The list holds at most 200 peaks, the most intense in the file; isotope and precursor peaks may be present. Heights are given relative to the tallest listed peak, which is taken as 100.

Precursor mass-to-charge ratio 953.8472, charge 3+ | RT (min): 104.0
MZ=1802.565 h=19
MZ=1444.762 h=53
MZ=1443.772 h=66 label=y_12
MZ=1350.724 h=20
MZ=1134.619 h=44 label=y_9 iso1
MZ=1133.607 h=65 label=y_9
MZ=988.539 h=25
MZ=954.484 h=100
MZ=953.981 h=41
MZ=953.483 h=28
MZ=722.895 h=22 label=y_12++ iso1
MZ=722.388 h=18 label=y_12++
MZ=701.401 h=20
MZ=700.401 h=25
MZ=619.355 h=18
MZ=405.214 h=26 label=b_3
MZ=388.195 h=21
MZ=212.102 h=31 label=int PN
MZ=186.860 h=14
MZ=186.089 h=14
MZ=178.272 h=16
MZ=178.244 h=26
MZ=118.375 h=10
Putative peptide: QYLITQNGSIQGLPNVPQELKDLYK (0.60)

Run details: Recorded for this sample: organism: Saccharomyces cerevisiae. Digestion protease: trypsin. Precursor fragmentation: HCD.